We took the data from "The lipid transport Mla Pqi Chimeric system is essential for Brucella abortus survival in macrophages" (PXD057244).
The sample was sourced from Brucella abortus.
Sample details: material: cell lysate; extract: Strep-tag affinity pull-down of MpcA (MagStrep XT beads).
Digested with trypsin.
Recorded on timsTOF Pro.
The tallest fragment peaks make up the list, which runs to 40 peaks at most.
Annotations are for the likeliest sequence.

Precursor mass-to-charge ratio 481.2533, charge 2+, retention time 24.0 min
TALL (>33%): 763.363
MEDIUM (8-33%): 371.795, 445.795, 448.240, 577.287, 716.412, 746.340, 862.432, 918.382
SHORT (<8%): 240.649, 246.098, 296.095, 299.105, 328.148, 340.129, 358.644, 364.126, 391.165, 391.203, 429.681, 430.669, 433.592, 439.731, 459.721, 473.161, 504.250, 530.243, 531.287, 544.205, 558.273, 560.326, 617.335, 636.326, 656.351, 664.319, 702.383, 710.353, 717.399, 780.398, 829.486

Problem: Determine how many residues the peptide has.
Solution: A total of 8 residues.

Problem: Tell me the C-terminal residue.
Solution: K, lysine.

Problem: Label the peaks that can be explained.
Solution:
448.24	y4
577.29	y5
746.34	y6-NH3
763.36	y6
862.43	y7

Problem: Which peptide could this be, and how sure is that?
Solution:
  VVWEDSVK [firm]

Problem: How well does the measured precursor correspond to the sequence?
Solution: That is an error of +0.4 ppm, since the calculated m/z is 481.2531.